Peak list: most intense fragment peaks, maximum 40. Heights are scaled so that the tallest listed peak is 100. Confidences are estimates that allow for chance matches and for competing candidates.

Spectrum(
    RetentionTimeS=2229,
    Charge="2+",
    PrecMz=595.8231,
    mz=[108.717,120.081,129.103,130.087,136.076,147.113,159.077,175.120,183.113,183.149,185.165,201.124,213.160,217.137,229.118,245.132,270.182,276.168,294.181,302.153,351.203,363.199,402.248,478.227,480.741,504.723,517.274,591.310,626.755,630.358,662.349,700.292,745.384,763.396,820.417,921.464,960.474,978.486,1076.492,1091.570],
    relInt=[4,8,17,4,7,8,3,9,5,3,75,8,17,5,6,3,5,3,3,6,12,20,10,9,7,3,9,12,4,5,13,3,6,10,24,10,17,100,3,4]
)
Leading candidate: VIGTGTALDSTR (secure)
PTMs: none; Chemical formula: C49H87N15O19; Monoisotopic mass: 1189.6303 Da; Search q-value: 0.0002; Protein: L-lactate dehydrogenase (ldh, Q185V1); Position in protein: 148-159; Species: Clostridioides difficile; Precursor neutral mass: 1189.632 Da; Residues whose order the peaks leave open: none
Peak labels:
* 175.120 = y1
* 276.168 = y2
* 363.199 = y3
* 478.227 = y4
* 591.310 = y5
* 662.349 = y6
* 763.396 = y7
* 820.417 = y8
* 921.464 = y9
* 978.486 = y10
* 1091.570 = y11
* 213.160 = b2
* 270.182 = b3
* 745.384 = y7-H2O
* 960.474 = y10-H2O
* 480.741 = y10-H2O 2+
* 185.165 = a2
* 159.077 = int. GT
* 201.124 = int. LD-CO
* 229.118 = int. LD

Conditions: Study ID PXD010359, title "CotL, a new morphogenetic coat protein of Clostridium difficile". organism=Clostridioides difficile 630. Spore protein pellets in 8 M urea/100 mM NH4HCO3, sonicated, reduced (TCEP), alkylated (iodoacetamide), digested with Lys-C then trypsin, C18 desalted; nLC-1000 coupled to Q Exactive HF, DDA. The sample: strain: 630; material: spores; extract: total spore proteins, urea 8 M. The protease used was trypsin. Spectra were acquired by HCD fragmentation; the instrument was Q Exactive HF.